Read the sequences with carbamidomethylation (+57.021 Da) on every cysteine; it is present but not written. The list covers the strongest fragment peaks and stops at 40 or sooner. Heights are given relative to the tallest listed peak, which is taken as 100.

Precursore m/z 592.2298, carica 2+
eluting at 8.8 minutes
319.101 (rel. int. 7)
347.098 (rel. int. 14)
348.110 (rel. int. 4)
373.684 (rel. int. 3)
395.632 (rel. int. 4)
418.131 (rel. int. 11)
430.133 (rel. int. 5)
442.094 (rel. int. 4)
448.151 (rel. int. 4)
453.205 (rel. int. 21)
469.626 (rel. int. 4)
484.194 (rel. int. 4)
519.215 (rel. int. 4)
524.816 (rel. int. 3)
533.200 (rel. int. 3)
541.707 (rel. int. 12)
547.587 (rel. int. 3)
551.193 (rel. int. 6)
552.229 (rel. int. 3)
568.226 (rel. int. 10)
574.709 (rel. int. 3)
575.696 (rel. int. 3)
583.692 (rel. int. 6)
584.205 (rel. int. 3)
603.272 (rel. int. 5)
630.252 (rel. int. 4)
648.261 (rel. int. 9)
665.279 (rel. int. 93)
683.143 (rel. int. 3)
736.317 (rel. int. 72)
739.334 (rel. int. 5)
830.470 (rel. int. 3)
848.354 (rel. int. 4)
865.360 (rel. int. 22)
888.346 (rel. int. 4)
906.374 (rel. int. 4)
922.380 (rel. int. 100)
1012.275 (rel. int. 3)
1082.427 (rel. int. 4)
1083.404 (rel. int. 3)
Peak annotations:
319.101,b3
347.098,internal CGE
418.131,internal CGEA
430.133,b4-18
448.151,b4
453.205,y3
533.200,y9-17^2
541.707,y9^2
568.226,y4
648.261,y5-17
665.279,y5
736.317,y6
865.360,y7
922.380,y8
1082.427,y9
Best hit: TCGEAPDYDR
Certainty: near certain, 99%
Modified residues: only the fixed ones
Formula: C47H70N14O20S
Share of listed intensity explained: 80%
Bond coverage: 7 of 9
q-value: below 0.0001
Order not shown by the fragments: Y8-R10

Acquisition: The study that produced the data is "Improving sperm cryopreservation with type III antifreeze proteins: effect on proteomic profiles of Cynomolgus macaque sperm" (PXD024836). Digestion of the proteins employed trypsin. Recorded on timsTOF Pro.